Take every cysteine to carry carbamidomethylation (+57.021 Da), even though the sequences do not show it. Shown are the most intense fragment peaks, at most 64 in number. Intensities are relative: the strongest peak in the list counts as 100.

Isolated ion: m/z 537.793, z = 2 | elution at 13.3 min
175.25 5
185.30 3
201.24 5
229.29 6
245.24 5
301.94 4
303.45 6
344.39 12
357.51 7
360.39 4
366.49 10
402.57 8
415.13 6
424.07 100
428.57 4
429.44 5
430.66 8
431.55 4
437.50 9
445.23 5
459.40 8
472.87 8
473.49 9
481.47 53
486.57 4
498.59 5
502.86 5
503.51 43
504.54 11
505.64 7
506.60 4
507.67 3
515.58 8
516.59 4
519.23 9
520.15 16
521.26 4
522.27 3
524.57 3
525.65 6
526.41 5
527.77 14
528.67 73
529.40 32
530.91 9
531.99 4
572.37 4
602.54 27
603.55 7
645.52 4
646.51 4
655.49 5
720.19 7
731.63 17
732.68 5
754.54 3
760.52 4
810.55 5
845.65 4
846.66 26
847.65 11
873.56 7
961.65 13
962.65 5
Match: LSTLEENLR
Posterior probability: 0.25
Other possibilities: other, probability 0.75
Matched peaks:
- y(1), 175.25
- b(2), 201.24
- y(8)^2, 481.47
- prec-H2O^2, 528.67
- b(6)-H2O, 655.49
- y(8), 961.65
- y(8) isotope, 962.65

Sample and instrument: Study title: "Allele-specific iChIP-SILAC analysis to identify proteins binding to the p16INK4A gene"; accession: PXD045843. The sample under study is from Homo sapiens. The sample: strain: HCT116; material: cells; treatment: anti-FLAG immunoprecipitation (iChIP of p16INK4A locus). Digestion of the proteins employed trypsin. The mass spectrometer used was LTQ Orbitrap Velos, with CID as the fragmentation method. The fragment scans are low resolution (about ±0.5 m/z).